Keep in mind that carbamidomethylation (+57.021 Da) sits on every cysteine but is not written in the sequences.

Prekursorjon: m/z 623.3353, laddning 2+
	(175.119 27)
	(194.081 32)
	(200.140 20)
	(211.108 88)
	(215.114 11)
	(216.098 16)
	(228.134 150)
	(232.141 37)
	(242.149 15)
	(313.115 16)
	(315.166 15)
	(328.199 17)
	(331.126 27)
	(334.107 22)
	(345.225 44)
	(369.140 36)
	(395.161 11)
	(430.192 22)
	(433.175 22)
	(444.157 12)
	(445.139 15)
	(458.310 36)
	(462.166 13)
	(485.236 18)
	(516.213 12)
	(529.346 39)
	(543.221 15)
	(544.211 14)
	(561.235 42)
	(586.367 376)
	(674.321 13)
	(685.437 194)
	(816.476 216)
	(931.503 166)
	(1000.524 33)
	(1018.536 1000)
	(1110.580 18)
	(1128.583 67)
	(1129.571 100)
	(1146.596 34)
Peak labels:
175.119 → y1
232.141 → y2
685.437 → y7
816.476 → y8
331.126 → b3
430.192 → b4
561.235 → b5
674.321 → b6
215.114 → y2-NH3
313.115 → b3-H2O
543.221 → b5-H2O
544.211 → b5-NH3
228.134 → internal LGG
242.149 → internal ALG
315.166 → internal TNV
Leading candidate: DTNVMLVALGGR [fairly confident]
Formula: C52H92N16O17S
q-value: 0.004
Measured neutral mass: 1244.656 Da

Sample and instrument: The study's record names Spodoptera frugiperda and Trichoplusia ni. Sample conditions: strain: High Five; material: cells; extract: tryptic peptides, high pH reversed-phase prefractionated; method: MaxQuant Andromeda peak list, HCD FTMS. Proteins were digested with trypsin. These are deconvoluted peaks, so an ion of higher charge, the precursor included, can appear at its 1+ m/z.